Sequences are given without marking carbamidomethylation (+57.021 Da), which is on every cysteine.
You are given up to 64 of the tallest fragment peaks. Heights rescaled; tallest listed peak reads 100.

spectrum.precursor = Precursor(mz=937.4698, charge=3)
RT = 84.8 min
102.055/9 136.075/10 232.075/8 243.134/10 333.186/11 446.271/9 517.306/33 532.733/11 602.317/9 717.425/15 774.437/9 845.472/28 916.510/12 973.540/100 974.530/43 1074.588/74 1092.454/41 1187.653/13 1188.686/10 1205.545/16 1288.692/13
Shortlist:
1) ACEDKPDYLIETSTLTGAQTVALGTR [fairly confident, 90%]
Chemical formula: C119H196N32O44S
Theoretical neutral mass: 2809.3804 Da
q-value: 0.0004
Order taken from the database: A1-C2, E3-L9, E11-S13, T20-V21, G24-R26
Identified fragments: imm E (102.055), imm Y (136.075), b2 (232.075), IE internal (243.134), y3 (333.186), y4 (446.271), y5 (517.306), PDYLI internal (602.317), y7 (717.425), y8 (845.472), y9 (916.510), y10 (973.540), y11 (1074.588), b9 (1092.454), y12 (1187.653), b10 (1205.545), y13 (1288.692)

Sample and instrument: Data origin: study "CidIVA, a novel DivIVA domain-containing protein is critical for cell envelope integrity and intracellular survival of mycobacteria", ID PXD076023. Sample details: organism: Mycobacterium smegmatis; material: cell lysate immunoprecipitate; treatment: anti-FLAG pull-down; time: 12 h growth. The protease used was trypsin. Fragmentation: HCD; instrument: orbitrap.